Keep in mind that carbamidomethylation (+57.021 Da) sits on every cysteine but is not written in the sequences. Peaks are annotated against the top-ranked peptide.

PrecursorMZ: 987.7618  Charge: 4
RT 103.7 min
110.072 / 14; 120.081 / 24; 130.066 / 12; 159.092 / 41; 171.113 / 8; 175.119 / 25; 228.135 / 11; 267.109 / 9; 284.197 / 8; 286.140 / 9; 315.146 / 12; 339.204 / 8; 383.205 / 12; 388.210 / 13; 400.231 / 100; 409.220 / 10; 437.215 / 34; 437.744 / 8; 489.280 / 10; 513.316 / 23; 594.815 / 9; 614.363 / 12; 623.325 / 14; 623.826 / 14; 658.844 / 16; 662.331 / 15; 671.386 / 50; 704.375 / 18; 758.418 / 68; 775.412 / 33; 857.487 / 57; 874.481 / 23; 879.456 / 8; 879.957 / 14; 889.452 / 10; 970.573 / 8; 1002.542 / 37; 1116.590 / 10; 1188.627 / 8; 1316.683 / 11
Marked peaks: imm(H) at 110.072; imm(W) at 159.092; int GL at 171.113; y_1 at 175.119; int VQ at 228.135; b_2 at 267.109; int LAV at 284.197; int IGD at 286.140; int QW at 315.146; int LPQ at 339.204; y_3-NH3 at 383.205; b_8 2+ at 388.210; y_3 at 400.231; a_4 at 409.220; b_4 at 437.215; b_9 2+ at 437.744; y_4 at 513.316; b_11 2+ at 594.815; y_5 at 614.363; b_12 2+ at 623.325; b_12 2+ iso1 at 623.826; b_13 2+ at 658.844; y_6 at 671.386; b_7 at 704.375; y_7 at 758.418; b_8 at 775.412; y_8 at 857.487; b_9 at 874.481; b_18 2+ at 879.456; b_18 2+ iso1 at 879.957; y_9 at 970.573; b_10 at 1002.542; b_11 at 1188.627; b_13 at 1316.683
Top hit: HEGLPGLAVQWGAIGDVGILVETM(ox)STNDTIVSGTLPQR [probable]
PTMs: oxidation on M24; Error: +2.1 ppm; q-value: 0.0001; Protein's organism: Homo sapiens; Neutral mass: 3947.018 Da; Order not fixed by the main ion series: H1-E2, G3-L4, P5-L7, I14-G18, I19-T29, P36-Q37

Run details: Sample from Homo sapiens. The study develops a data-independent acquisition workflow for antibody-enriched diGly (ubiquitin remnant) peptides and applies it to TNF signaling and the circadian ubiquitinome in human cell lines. Sample conditions: strain: U2OS; material: cells; treatment: MG132 (proteasome inhibitor); dose: 10 µM; time: 4 h; medium: DMEM with 10% fetal bovine serum; extract: diGly (K-ε-GG) antibody enrichment; fraction: pool P2. The digestion used trypsin. Precursors were fragmented using HCD; instrument: Q Exactive.